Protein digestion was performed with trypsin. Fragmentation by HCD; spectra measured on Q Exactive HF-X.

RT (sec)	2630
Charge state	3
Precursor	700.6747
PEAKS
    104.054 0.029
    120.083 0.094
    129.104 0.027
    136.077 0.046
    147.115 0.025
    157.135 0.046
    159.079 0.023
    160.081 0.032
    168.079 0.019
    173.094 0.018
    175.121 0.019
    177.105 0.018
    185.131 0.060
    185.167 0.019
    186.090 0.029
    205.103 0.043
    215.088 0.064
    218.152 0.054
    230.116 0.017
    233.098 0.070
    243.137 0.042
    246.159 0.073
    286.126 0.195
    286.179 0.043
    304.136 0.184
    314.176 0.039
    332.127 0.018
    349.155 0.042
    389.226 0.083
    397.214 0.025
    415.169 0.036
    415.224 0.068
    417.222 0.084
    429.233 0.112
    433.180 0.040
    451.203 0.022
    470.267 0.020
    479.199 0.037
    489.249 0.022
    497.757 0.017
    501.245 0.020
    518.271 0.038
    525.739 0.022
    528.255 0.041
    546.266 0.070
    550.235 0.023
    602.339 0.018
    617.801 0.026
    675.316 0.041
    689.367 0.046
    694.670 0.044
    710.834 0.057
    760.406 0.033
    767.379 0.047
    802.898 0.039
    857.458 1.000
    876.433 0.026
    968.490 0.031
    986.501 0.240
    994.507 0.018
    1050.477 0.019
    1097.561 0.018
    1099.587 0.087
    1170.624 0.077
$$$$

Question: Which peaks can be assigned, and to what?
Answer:
147.12: y1 +K
218.15: y2 +A
1050.48: y9
525.74: y9++
617.80: y11++ +AI
675.32: y12++ +N[Deamidated]
710.83: y13++ +A
767.38: y14++ +L
802.90: y15++ +A
876.43: y16++ +F
186.09: b2 +QG
349.16: b3 +Y
129.10: y1-H2O
168.08: b2-H2O
332.13: b3-NH3
479.20: b4-NH3
550.24: b5-NH3
694.67: parent-H2O+++
120.08: immonium F
136.08: immonium Y

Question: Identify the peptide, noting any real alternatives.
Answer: QGYFALAN[Deamidated]AIHQAHEDDAK
Est. probability: 98%

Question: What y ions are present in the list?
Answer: y1, y2, y9, y11, y12, y13, y14, y15 and y16.

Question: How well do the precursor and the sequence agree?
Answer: Calculated m/z: 700.6642; error: +15.0 ppm.

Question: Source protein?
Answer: Universal stress protein (KII88_02710, A0AB35FY81, Leuconostoc gelidum), residues 25 to 43 (shared; other genes: 1).